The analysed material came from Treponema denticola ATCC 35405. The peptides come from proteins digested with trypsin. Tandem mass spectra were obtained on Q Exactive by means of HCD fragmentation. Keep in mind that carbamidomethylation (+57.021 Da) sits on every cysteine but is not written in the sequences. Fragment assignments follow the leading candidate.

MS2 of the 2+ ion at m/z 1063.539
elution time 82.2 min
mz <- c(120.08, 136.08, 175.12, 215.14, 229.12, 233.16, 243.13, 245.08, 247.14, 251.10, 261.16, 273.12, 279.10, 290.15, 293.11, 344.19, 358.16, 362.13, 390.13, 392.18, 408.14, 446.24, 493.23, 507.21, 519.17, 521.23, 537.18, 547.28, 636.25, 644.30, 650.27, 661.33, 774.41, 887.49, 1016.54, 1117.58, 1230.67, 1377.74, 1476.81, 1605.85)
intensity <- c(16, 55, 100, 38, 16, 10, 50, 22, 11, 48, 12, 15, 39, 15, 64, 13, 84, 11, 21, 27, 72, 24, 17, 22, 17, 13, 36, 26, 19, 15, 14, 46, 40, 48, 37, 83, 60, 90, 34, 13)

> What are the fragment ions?
- y1, 175.12
- y2, 290.15
- y4, 446.24
- y5, 547.28
- y6, 661.33
- y7, 774.41
- y8, 887.49
- y9, 1016.54
- y10, 1117.58
- y11, 1230.67
- y12, 1377.74
- y13, 1476.81
- y14, 1605.85
- b2, 243.13
- b3, 358.16
- b4, 521.23
- b5, 650.27
- y2-NH3, 273.12
- y6-NH3, 644.30
- a2, 215.14
- a4, 493.23
- internal-EV, 229.12
- internal-FL-CO, 233.16
- internal-ED, 245.08
- internal-VF, 247.14
- internal-DY-CO, 251.10
- internal-FL, 261.16
- internal-DY, 279.10
- internal-YE, 293.11
- internal-EDY-H2O, 390.13
- internal-YEV, 392.18
- internal-EDY, 408.14
- internal-DYEV, 507.21
- internal-EDYE, 537.18
- Imm-F, 120.08
- Imm-Y, 136.08

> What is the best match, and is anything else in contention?
- IEDYEVFLTELLNTGVDR [firm]

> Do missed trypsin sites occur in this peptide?
None present.

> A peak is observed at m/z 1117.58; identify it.
m/z 1117.58, ion y10, the last 10 residues (TELLNTGVDR), charge 1+.

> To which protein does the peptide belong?
Lipoprotein, putative (TDE_1584, Q73MC5), residues 128 to 145.

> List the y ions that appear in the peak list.
y1, y2, y4, y5, y6, y7, y8, y9, y10, y11, y12, y13 and y14.